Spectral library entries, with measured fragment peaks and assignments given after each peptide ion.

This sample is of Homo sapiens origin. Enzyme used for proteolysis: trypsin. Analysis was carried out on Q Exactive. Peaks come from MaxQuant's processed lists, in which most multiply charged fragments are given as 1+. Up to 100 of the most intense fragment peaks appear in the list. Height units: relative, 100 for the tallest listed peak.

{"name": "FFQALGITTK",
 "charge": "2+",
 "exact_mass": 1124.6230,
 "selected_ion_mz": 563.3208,
 "ions": [[143.117, 4.4, "int. LG-CO"], [143.607, 1.7], [147.112, 15.6, "y1"], [147.122, 1.5], [155.081, 2.1], [157.132, 2.2, "int. AL-CO"], [159.091, 5.2], [165.102, 5.6], [169.132, 2.2], [171.112, 2.9, "int. LG"], [173.128, 5.0], [175.118, 11.9], [177.746, 1.9], [183.112, 2.5], [183.148, 2.3], [185.092, 3.6], [185.128, 4.1, "int. AL"], [185.164, 17.7], [187.107, 2.4], [187.144, 5.3, "int. IT-CO"], [199.180, 14.0], [200.103, 4.3, "int. QA"], [201.123, 4.8], [211.143, 3.3], [213.159, 3.9], [215.139, 2.9, "int. IT"], [216.415, 2.3], [217.136, 5.3], [219.149, 3.6], [227.175, 6.4], [230.151, 3.0, "y2-H2O"], [233.164, 5.3], [235.141, 2.3], [240.340, 2.3], [241.135, 2.6], [242.150, 5.6, "int. ALG"], [245.130, 3.4], [246.046, 2.1], [248.161, 18.2, "y2"], [249.161, 3.9], [251.150, 5.3], [254.147, 6.0], [267.148, 100.0, "a2"], [272.170, 4.8], [276.134, 14.3, "int. FQ"], [283.143, 4.0], [284.160, 4.0], [295.144, 18.3, "b2"], [296.159, 5.5], [313.186, 5.2, "int. QAL"], [316.165, 3.8], [347.169, 5.4, "int. FQA"], [349.208, 42.4, "y3"], [353.181, 9.1], [370.209, 3.3, "int. QALG"], [398.217, 3.4], [423.201, 10.2, "b3"], [438.272, 3.0], [446.276, 4.1], [458.250, 22.7], [462.294, 4.8, "y4"], [498.270, 3.1], [501.304, 3.9, "y5-H2O"], [519.313, 51.6, "y5"], [543.287, 2.8], [632.396, 48.3, "y6"], [652.339, 4.2], [656.303, 3.7], [685.416, 4.4, "y7-H2O"], [703.432, 95.5, "y7"], [731.408, 10.0], [732.380, 3.7], [758.448, 5.0], [813.480, 42.5, "y8-H2O"], [814.463, 57.7, "y8-NH3"], [818.438, 21.4], [829.438, 7.6], [831.490, 63.0, "y8"], [852.516, 4.6], [901.506, 4.2], [915.484, 24.5], [978.555, 11.4, "y9"]]}
Assignment confidence: 99%